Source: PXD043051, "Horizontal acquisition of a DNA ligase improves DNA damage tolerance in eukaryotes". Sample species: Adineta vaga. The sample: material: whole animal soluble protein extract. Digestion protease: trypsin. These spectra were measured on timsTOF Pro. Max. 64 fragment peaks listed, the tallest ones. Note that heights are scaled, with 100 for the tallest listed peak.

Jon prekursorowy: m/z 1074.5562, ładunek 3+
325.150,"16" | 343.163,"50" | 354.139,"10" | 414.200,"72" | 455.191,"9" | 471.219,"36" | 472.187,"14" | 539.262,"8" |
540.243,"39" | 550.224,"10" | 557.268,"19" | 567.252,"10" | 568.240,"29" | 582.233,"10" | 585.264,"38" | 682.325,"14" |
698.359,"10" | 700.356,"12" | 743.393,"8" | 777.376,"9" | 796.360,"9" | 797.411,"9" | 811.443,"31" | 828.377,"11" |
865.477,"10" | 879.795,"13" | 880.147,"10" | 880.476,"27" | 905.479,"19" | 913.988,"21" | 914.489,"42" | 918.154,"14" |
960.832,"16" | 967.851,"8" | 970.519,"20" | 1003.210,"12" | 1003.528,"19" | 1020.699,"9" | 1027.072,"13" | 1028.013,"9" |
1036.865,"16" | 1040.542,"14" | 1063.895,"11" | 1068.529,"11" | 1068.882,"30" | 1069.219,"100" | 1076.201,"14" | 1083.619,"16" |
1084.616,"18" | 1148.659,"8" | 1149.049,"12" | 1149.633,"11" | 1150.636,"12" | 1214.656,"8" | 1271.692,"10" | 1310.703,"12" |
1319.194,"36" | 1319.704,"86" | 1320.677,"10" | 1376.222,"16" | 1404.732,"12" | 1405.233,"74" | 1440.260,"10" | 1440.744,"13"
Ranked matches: {"[Acetyl]-ATQAGNPNMELLIPMINQLQHIFTTANAK": "highly likely"}
Modifications: acetylation on the N-terminus | Molecular formula: C141H229N39O43S2 | Precursor error: +2.9 ppm | Bonds covered: 12 of 28 | Residues whose order the peaks leave open: A1-Q3, M9-E10, P14-I16, N17-H21, I22-K29
Peaks accounted for: y8 = 865.477; y13++ = 743.393; y16++ = 913.988; y17++ = 970.519; y18++ = 1027.072; y19++ = 1083.619; y23++ = 1319.194; y24++ = 1376.222; y25++ = 1404.732; y26++ = 1440.260; b3 = 343.163; b4 = 414.200; b5 = 471.219; b6 = 585.264; b7 = 682.325; b8 = 796.360; y16-NH3++ = 905.479; y23-NH3++ = 1310.703; b3-H2O = 325.150; b6-H2O = 567.252; b6-NH3 = 568.240; a6 = 557.268; precursor-NH3+++ = 1068.882; PNME internal = 472.187; PNMELL internal = 698.359; y16++ 13C = 914.489; precursor-NH3+++ 13C = 1069.219; y23++ 13C = 1319.704